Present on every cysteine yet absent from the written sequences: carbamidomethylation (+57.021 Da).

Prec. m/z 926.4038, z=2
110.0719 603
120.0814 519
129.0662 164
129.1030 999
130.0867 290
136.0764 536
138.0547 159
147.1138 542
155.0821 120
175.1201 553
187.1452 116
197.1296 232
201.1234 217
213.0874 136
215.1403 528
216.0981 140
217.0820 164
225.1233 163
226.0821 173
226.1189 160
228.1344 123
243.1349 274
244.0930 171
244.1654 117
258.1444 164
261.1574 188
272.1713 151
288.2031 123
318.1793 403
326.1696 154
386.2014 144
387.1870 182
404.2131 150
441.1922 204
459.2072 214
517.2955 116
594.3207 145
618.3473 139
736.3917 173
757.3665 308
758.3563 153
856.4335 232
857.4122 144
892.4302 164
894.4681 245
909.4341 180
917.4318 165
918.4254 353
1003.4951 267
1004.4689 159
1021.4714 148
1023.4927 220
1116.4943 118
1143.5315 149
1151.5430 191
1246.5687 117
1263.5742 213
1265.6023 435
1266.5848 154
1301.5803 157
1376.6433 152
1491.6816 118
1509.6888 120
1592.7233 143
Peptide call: ENGGTENM(ox)FVM(diox)YLGNK
Match confidence: probable, 90%
PTMs: oxidation on M8 and dioxidation on M11
Chemical formula: C77H118N20O29S2
Monoisotopic mass: 1850.7815 Da
Precursor mass error: +6.2 ppm
Cleavages seen: 8 of 15
From protein: Laminin subunit alpha-3 (LAMA3, Q16787)
Position in protein: 2427-2442
Peak assignments:
120.0814	Imm-F
129.1030	y1-H2O
130.0867	y1-NH3
136.0764	Imm-Y
147.1138	y1
216.0981	a2
226.0821	b2-H2O
244.0930	b2
261.1574	y2
318.1793	y3
594.3207	y5
757.3665	y6
856.4335	y7
1003.4951	y8

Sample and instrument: Organism of origin: Homo sapiens. Sample conditions: material: integrin adhesion complexes from keratinocytes; time: 72 h culture; extract: DTBP-crosslinked integrin adhesion complex isolation, in-gel trypsin digestion. Enzyme: trypsin. Run on Q Exactive HF.